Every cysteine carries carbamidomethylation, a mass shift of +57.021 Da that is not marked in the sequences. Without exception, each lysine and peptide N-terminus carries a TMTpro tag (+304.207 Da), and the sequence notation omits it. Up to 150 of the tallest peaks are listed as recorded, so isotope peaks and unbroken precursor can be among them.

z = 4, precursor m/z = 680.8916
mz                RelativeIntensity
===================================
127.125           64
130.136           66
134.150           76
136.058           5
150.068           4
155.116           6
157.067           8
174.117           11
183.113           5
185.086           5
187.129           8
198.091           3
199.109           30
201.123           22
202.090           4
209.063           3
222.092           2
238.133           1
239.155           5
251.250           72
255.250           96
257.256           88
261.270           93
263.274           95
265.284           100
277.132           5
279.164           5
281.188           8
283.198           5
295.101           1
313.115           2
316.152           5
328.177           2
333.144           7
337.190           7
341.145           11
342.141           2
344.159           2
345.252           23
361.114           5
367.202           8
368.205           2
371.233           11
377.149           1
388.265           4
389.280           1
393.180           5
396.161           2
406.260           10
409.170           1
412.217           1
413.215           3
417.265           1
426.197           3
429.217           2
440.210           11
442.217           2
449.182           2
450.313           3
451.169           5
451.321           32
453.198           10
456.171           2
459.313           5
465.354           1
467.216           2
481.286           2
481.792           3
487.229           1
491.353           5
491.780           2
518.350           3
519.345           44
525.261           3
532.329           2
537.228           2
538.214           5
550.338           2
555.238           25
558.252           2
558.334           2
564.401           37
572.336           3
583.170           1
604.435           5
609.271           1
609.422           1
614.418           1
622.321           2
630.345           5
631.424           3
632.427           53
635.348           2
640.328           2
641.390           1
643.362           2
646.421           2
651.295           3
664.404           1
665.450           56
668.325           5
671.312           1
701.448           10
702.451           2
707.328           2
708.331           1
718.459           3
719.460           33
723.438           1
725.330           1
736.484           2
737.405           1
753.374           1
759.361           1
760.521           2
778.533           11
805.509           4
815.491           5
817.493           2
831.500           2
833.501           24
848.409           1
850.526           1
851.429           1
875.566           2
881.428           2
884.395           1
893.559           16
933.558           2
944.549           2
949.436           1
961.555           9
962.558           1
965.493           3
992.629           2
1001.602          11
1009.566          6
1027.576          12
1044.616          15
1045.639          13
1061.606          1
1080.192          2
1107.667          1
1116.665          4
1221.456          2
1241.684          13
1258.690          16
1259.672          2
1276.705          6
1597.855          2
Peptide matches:
1) TILSNQTVNIPENVDITLK, 90%
Mods: only the fixed ones | Calculated monoisotopic mass: 2719.5617 Da | Precursor mass error: -9.0 ppm | Measured neutral mass: 2719.537 Da
Marked peaks: 127.125 reporter | 130.136 reporter | 134.150 reporter | 341.145 PEN internal | 406.260 b1 | 440.210 PENV internal | 451.321 y1 | 491.353 a2 | 519.345 b2 | 555.238 PENVD internal | 564.401 y2 | 604.435 a3 | 614.418 b3-H2O | 632.427 b3 | 665.450 y3 | 668.325 PENVDI internal | 701.448 b4-H2O | 702.451 b4-H2O M+1 | 719.460 b4 | 760.521 y4-H2O | 778.533 y4 | 805.509 a5 | 815.491 b5-H2O | 833.501 b5 | 893.559 y5 | 961.555 b6 | 962.558 b6 M+1 | 992.629 y6 | 1258.690 b9-NH3 | 1597.855 b12-NH3

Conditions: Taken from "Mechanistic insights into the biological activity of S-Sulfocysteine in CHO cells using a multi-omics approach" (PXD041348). Origin (species): Cricetulus griseus. Sample details: run type: fraction series; strain: CHO-K1 GS; material: cells; extract: tryptic peptides, high pH reversed-phase fraction; fraction: fraction 3. Proteolysis was carried out with trypsin. The instrument in this experiment was timsTOF Pro.